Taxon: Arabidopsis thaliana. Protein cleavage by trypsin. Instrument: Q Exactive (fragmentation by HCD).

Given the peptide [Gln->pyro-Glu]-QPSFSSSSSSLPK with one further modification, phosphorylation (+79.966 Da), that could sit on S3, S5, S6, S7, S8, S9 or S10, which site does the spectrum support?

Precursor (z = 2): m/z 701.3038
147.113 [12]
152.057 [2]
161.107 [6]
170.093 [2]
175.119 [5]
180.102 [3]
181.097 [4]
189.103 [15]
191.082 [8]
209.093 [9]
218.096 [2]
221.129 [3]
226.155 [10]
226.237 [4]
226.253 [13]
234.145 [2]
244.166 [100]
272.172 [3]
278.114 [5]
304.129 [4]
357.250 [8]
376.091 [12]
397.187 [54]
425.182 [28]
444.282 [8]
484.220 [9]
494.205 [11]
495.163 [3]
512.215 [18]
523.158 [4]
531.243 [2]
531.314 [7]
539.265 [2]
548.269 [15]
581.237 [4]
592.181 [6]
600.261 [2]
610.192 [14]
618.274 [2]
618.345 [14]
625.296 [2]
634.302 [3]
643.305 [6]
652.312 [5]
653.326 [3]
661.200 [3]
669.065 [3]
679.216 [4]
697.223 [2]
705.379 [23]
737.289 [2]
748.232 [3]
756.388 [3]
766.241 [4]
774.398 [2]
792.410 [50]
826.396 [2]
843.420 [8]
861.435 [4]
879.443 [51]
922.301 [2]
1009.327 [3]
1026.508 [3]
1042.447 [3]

The site is S3: [Gln->pyro-Glu]-QPS[Phospho]FSSSSSSLPK. There is a fit between b3 at 376.091, b4 at 523.158 and y9 at 879.443 and S3, and none between b3 at 376.091, b4 at 523.158 and y9 at 879.443 and S5. The observation of b5 at 610.192, y8 at 792.410 and y9 at 879.443 is consistent with S3 and inconsistent with S6. Evidence: y7 at 705.379, y8 at 792.410 and y9 at 879.443. Fits S3. Does not fit S7.

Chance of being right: 99%
Peak identities:
y1	147.113
a2	181.097
b2-H2O	191.082
b2	209.093
y2-H2O	226.155
y2	244.166
b3-H3PO4	278.114
y3	357.250
b3	376.091
b4-H3PO4	425.182
y4	444.282
a4	495.163
b5-H3PO4	512.215
b4	523.158
y5	531.314
y11-H3PO4^2+	548.269
b5-H2O	592.181
b5	610.192
y6	618.345
parent-H3PO4^2+	652.312
b6-H2O	679.216
b6	697.223
y7	705.379
b7-H2O	766.241
y8-H2O	774.398
y8	792.410
y9-H2O	861.435
y9	879.443
y10	1026.508